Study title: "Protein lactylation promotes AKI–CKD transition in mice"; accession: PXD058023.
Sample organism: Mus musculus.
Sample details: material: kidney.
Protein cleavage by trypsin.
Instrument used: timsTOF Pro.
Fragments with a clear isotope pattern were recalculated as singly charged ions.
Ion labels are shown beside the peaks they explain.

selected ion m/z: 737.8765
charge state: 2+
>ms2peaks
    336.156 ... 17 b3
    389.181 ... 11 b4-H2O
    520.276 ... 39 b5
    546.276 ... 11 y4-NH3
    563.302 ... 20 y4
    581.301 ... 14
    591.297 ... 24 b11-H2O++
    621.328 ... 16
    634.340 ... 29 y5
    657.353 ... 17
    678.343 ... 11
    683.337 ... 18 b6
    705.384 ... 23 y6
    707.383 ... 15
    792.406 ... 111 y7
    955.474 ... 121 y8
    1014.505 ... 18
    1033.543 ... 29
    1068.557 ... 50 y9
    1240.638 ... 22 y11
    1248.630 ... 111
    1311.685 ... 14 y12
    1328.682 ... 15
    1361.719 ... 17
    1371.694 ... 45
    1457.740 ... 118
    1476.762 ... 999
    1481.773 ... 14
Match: YATALYSAASK[Lactyl]EK (confidence 0.90)
Formula: C66H103N15O23
Share of listed intensity explained: 26%
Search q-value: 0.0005
Species: Mus musculus
Precursor neutral mass: 1473.738 Da
Residues the ladder does not order: S10-K13